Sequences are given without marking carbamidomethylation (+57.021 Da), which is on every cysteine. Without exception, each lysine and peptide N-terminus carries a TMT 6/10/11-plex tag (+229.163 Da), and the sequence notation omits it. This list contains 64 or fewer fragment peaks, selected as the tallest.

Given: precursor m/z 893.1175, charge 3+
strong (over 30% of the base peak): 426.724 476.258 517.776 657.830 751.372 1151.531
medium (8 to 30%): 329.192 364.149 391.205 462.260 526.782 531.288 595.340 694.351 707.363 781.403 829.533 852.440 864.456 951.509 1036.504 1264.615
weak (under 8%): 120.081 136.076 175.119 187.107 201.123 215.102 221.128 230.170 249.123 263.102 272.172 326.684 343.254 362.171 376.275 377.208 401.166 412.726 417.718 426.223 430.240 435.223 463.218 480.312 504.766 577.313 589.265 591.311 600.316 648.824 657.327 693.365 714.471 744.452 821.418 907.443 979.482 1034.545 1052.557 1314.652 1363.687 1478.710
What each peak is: 175.119 [y1]; 272.172 [y2]; 329.192 [y3]; 430.240 [y4]; 531.288 [y5]; 694.351 [y6]; 751.372 [y7]; 864.456 [y8]; 979.482 [y9]; 1036.504 [y10]; 1151.531 [y11]; 1264.615 [y12]; 1363.687 [y13]; 1478.710 [y14]; 343.254 [b1]; 480.312 [b2]; 595.340 [b3]; 326.684 [b4^2]; 781.403 [b5]; 391.205 [b5^2]; 852.440 [b6]; 426.724 [b6^2]; 951.509 [b7]; 476.258 [b7^2]; 1052.557 [b8]; 526.782 [b8^2]; 600.316 [b9^2]; 1314.652 [b10]; 657.830 [b10^2]; 707.363 [b11^2]; 821.418 [b13^2]; 907.443 [b15^2]; 417.718 [b6-18^2]; 1034.545 [b8-18]; 517.776 [b8-18^2]; 591.311 [b9-18^2]; 648.824 [b10-18^2]; 187.107 [int DV-28]; 201.123 [int VT]; 215.102 [int DV]; 221.128 [int TF-28]; 249.123 [int TF]; 263.102 [int FD]; 362.171 [int FDV]; 364.149 [int TFD]; 401.166 [int LDGD]; 435.223 [int LGYT]; 463.218 [int VTFD]; 120.081 [imm(F)]; 136.076 [imm(Y)]; 230.170 [cleaved tag]
Candidate: LHDGEAVTFDVLDGDLGYTTGPR
Estimated probability: 0.99
Modifications: only the fixed ones
Theoretical neutral mass: 2676.3234 Da
Mass error: +2.7 ppm
Bond coverage: 22 of 22
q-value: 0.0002
From protein: Chaperone protein ClpB (clpB, A0ABX6NDD3)
Residues whose order the peaks leave open: none

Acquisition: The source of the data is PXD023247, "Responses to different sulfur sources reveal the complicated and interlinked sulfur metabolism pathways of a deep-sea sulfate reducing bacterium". Taxonomy: Oceanidesulfovibrio marinus. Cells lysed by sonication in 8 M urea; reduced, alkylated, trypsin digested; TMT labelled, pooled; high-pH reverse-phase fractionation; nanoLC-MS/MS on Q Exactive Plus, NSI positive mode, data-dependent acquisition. Conditions of this sample: run type: fraction series; strain: CS1; material: cells. Digest: trypsin. Peptides were fragmented with HCD and the spectra were recorded on Q Exactive Plus.